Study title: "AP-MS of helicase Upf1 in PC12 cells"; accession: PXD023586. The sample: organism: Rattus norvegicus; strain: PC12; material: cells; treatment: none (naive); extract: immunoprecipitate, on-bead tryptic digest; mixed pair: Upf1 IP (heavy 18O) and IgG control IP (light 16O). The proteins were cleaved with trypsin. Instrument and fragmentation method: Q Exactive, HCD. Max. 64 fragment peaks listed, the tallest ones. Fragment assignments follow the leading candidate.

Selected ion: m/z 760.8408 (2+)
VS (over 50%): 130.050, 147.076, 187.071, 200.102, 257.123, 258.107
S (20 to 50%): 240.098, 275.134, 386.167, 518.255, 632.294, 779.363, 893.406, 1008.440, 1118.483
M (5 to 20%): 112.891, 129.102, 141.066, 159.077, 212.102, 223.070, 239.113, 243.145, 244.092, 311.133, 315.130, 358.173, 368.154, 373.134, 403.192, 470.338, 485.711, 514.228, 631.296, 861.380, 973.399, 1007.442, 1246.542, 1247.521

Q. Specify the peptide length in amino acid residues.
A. It has 13 residues.

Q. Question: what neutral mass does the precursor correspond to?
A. From (m/z − 1.00728) × 2 we get 1519.667 Da.

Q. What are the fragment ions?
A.
| m/z | ion |
|---|---|
| 147.076 | y1 |
| 275.134 | y2 |
| 518.255 | y4 |
| 632.294 | y5 |
| 779.363 | y6 |
| 893.406 | y7 |
| 1007.442 | y8 |
| 187.071 | b2 |
| 258.107 | b3 |
| 386.167 | b4 |
| 514.228 | b5 |
| 1246.542 | b11 |
| 130.050 | y1-NH3 |
| 257.123 | y2-H2O |
| 373.134 | y3-NH3 |
| 1118.483 | y9-NH3 |
| 240.098 | b3-H2O |
| 368.154 | b4-H2O |
| 159.077 | a2 |
| 358.173 | a4 |
| 200.102 | internal AQ |
| 243.145 | internal NK |
| 244.092 | internal DQ |
| 315.130 | internal DAQ |

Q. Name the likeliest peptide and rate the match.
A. ADAQQNNFNKDQQ
Probability: 0.99